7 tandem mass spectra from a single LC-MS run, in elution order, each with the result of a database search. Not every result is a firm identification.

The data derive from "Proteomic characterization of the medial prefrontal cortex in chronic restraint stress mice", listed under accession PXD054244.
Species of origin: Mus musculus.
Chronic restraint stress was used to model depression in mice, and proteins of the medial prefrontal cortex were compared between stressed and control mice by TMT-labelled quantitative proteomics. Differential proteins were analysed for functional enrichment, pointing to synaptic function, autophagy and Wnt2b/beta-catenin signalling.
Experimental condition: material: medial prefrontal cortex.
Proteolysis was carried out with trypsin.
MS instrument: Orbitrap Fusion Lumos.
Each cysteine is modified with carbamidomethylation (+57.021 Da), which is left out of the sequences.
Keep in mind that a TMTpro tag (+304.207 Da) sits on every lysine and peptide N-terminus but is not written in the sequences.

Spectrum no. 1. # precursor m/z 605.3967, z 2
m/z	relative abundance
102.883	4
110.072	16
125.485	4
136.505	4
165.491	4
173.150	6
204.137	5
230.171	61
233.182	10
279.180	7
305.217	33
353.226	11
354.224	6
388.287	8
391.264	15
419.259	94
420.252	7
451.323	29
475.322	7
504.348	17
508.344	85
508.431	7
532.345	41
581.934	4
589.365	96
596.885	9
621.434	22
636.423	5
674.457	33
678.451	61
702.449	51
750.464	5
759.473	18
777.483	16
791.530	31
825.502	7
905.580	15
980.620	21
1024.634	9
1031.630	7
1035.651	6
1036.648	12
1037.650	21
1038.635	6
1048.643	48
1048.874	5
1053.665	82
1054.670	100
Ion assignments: 451.323 y1 +K, 508.344 y2 +G, 621.434 y3 +L, 678.451 y4 +G, 475.322 b2 +AV, 532.345 b3 +G, 589.365 b4 +G, 702.449 b5 +L, 759.473 b6 +G, 504.348 a3, 674.457 a5, 596.885 precursor-17^2, 305.217 tag ion
Call: AVGGLGK, probability 0.50; else anything else, probability 0.50

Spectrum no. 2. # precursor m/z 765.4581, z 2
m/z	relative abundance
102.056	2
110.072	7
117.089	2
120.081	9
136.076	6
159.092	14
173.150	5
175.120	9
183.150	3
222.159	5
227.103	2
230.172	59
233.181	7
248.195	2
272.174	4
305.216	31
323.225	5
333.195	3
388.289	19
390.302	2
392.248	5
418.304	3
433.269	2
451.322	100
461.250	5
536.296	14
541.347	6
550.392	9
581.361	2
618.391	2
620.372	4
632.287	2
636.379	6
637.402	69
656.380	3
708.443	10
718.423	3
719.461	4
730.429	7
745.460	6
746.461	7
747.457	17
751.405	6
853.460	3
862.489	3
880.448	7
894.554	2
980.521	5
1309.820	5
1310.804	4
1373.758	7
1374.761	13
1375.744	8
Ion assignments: nothing assigned
Call: none found

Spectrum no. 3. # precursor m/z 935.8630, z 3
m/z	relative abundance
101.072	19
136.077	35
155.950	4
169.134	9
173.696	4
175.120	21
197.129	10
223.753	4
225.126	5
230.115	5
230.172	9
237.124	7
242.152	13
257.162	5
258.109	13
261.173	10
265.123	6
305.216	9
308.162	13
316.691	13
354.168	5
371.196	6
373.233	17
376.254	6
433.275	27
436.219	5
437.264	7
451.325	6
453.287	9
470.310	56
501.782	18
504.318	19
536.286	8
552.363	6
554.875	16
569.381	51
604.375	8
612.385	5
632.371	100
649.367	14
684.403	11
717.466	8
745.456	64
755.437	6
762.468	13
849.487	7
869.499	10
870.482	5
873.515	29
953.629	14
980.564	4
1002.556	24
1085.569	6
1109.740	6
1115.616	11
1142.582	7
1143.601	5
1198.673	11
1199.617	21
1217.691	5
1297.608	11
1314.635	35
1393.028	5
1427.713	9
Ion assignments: nothing assigned
Call: unidentified

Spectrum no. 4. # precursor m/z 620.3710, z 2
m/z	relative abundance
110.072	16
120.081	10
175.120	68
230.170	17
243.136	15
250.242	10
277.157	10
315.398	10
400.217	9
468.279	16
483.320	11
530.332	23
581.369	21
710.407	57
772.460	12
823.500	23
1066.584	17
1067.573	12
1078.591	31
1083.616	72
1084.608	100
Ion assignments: 175.120 y1 +R, 530.332 y4 +LLE, 772.460 y6 +LE, 468.279 b1 +Y, 581.369 b2 +L, 710.407 b3 +E, 823.500 b4 +L, 400.217 y3-17, 243.136 internal LE
Call: YLELLER, probability 0.80; else anything else, probability 0.20

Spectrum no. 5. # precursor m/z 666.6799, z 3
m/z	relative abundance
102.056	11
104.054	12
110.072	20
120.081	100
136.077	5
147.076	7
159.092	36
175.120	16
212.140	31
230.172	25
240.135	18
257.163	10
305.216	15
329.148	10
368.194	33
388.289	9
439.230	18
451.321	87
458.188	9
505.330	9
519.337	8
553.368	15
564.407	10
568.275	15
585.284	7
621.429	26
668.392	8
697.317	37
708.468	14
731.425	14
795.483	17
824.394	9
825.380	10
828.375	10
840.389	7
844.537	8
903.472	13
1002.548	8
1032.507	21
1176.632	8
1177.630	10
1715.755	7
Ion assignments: nothing assigned
Call: unknown

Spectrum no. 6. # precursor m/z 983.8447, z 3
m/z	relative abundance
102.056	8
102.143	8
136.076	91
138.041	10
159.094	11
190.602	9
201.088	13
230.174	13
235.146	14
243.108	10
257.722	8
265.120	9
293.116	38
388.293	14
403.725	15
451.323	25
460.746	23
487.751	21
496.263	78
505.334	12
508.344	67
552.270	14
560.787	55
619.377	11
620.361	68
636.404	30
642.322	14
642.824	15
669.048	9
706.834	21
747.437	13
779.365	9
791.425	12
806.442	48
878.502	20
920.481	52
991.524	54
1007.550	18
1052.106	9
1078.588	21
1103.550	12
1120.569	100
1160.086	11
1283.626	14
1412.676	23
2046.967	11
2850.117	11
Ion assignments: nothing assigned
Call: none found
Seems to contain ions of: SLDWNAEYEVYVVAENQQGK (3+, m/z 984.18): 451.323 y1, 505.334 b2, 508.344 y2, 620.361 b3, 636.404 y3, 806.442 b4, 878.502 y5, 920.481 b5, 991.524 b6, 1007.550 y6, 1078.588 y7, 1283.626 b8

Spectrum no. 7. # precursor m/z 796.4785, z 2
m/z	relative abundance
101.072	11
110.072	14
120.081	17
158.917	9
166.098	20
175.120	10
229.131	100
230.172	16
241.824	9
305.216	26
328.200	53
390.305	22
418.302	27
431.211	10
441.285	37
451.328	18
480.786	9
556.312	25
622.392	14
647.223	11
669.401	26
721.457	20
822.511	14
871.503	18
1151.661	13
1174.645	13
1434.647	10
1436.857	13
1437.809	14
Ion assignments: nothing assigned
Call: not identified